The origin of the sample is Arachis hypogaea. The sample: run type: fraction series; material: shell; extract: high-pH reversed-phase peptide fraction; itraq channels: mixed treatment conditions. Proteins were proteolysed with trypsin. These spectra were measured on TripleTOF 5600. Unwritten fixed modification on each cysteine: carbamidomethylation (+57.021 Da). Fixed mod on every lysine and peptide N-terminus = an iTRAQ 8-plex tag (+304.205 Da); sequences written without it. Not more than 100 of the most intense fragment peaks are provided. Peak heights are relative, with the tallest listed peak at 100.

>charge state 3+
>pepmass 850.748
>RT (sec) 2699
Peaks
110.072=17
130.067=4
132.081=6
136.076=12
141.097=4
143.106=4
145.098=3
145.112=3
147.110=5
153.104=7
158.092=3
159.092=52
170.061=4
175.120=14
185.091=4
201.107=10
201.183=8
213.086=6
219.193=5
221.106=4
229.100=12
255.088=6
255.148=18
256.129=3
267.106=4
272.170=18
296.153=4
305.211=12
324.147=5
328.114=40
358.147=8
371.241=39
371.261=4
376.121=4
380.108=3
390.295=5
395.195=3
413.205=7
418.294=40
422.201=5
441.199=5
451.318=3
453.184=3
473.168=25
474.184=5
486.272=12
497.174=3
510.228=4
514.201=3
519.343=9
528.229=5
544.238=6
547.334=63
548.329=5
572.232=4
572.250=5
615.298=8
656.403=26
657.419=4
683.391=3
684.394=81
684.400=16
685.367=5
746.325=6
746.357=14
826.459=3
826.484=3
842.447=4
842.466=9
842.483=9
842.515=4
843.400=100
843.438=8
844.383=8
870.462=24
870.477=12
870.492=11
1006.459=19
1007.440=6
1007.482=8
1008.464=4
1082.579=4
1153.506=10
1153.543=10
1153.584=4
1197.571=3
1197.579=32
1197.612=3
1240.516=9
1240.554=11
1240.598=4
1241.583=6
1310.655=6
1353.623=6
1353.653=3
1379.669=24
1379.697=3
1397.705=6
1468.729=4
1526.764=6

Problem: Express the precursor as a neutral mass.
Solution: 2549.222 Da [(m/z − 1.00728) × 3].

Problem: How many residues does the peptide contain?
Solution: Length: 18 residues.

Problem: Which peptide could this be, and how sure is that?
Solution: IEHWPDDLSFYPMEDVPR - high, 99%

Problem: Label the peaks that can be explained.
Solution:
- Imm-H, 110.072
- Imm-Y, 136.076
- y1-NH3, 158.092
- Imm-W, 159.092
- y1, 175.120
- PD-CO internal, 185.091
- PM-CO internal, 201.107
- PD internal, 213.086
- PM internal, 229.100
- y2-NH3, 255.148
- EH internal, 267.106
- y2, 272.170
- intact tag, 305.211
- HW internal, 324.147
- PDD internal, 328.114
- y3, 371.241
- a1, 390.295
- y7-H2O 2+, 413.205
- b1, 418.294
- y7 2+, 422.201
- PDDL internal, 441.199
- EHW internal, 453.184
- PMED internal, 473.168
- y4, 486.272
- a2, 519.343
- PDDLS internal, 528.229
- b2, 547.334
- y5, 615.298
- a3, 656.403
- b3, 684.400
- y6, 746.357
- a4, 842.483
- y7, 843.400
- b4, 870.477
- y8, 1006.459
- y9, 1153.543
- b7, 1197.579
- y10, 1240.554
- b8, 1310.655
- y11, 1353.653
- b9-H2O, 1379.697
- b9, 1397.705
- b10-H2O, 1526.764

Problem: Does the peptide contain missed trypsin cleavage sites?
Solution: None were missed.

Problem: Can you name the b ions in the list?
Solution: b1, b2, b3, b4, b7, b8 and b9.

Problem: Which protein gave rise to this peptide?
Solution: cytokinin dehydrogenase (Ahy_A01g001621, A0A445ENX5), residues 299 to 316 (not unique: other genes encoding it, 1).